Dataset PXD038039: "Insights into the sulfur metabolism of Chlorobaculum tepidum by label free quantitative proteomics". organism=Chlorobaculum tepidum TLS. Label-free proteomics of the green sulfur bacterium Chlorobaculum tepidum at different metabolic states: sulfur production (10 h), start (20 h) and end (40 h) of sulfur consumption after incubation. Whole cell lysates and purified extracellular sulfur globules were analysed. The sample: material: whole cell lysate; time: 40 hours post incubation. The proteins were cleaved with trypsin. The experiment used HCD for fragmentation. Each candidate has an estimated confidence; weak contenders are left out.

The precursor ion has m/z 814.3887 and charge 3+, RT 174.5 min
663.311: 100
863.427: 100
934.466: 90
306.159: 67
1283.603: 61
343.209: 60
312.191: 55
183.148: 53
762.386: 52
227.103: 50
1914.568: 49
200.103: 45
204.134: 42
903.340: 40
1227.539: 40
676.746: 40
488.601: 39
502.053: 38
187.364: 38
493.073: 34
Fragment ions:
| m/z | ion |
|---|---|
| 306.159 | y2 |
| 663.311 | y5 |
| 762.386 | y6 |
| 863.427 | y7 |
| 934.466 | y8 |
| 1283.603 | y11 |
Interpretation: NNESVTVVTDVADYATVLDEMR (confidence 90%)
Modified residues: none | Calculated monoisotopic mass: 2440.1428 Da | Precursor error: +0.6 ppm | Cleavages seen: 6 of 21 | Protein match: Bifunctional purine biosynthesis protein PurH (purH, Q8KFK6) | Location: 141-162 | Taxon: Chlorobaculum tepidum | Order taken from the database: N1-V11, A12-Y14, L18-E20, M21-R22